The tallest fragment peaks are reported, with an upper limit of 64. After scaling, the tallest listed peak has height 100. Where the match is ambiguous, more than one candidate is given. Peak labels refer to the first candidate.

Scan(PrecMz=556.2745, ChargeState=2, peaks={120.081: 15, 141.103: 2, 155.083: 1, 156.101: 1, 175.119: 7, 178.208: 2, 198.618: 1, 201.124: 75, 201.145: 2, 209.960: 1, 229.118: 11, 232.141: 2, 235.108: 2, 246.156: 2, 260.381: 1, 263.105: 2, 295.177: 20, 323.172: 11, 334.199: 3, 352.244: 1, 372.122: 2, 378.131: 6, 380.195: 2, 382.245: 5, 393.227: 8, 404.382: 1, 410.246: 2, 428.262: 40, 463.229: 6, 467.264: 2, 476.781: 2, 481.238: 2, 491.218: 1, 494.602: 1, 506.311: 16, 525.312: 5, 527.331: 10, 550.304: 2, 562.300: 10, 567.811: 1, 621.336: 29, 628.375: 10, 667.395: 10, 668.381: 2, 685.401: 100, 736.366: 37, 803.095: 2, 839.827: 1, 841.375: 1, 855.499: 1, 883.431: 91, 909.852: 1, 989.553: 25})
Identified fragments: 175.119 (y1 +R), 246.156 (y2 +A), 393.227 (y3 +F), 506.311 (y4 +L), 621.336 (y5 +D), 736.366 (y6 +D), 883.431 (y7 +F), 229.118 (b2 +DI), 491.218 (b4 +FD), 201.124 (a2), 235.108 (internal-FD-CO), 263.105 (internal-FD), 378.131 (internal-FDD), 120.081 (imm F)
Match: DIFDDLFAR [0.99]
PTMs: none; Theoretical neutral mass: 1110.5346 Da; Precursor error: -0.1 ppm; Matched intensity: 51%; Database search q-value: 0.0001; Neutral mass: 1110.534 Da; Stretches of unproven order: D1-I2

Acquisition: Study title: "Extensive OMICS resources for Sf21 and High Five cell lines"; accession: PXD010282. The study covers Spodoptera frugiperda and Trichoplusia ni. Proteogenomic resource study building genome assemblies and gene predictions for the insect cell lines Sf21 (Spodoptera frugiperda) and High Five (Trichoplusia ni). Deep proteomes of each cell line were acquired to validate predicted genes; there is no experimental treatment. Protease for the digest: trypsin. The software merged each recognised isotope cluster into one peak at charge 1.